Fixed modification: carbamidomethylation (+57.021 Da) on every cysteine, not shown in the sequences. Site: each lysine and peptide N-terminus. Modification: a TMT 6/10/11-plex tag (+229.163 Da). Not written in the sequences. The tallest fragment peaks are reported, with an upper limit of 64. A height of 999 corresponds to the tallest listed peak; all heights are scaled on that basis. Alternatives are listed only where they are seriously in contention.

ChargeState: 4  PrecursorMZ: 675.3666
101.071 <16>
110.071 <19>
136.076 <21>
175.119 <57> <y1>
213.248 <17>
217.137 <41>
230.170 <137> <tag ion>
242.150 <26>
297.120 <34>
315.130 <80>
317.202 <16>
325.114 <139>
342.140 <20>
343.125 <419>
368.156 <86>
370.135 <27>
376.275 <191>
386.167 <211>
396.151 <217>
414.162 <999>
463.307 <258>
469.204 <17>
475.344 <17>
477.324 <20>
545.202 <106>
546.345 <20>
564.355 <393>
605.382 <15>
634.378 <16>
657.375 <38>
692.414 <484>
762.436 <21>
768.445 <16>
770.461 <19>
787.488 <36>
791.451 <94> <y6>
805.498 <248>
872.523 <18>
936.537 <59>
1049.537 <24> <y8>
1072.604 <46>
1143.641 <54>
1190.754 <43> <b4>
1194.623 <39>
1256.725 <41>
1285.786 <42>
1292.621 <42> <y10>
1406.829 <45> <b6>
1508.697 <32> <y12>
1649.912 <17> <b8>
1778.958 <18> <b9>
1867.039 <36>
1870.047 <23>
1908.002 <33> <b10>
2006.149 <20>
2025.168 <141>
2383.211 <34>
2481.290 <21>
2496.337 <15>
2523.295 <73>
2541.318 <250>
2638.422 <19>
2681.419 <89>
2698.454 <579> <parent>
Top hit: KMKDTDNEEEIREAFR
Conf.: fairly high
PTMs: only the fixed ones
Elemental formula: C107[13C]12H195N28[15N]3O37S
Calculated monoisotopic mass: 2697.4364 Da
Share of listed intensity explained: 17%
Backbone bonds with an ion: 6 of 15
From protein: Calmodulin-like protein 3 (CALML3, P27482)
Position in protein: 76-91
Measured neutral mass: 2697.437 Da

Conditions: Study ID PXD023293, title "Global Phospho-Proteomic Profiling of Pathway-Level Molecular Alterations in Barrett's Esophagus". In terms of species, the sample is from Homo sapiens. Experimental condition: material: esophageal biopsy; multiplexed: Barrett's esophagus, paired adjacent normal and non-Barrett's control biopsies. The peptides result from digestion with trypsin. The experiment used Q Exactive HF-X as its mass spectrometer. These are deconvoluted peaks, so an ion of higher charge, the precursor included, can appear at its 1+ m/z.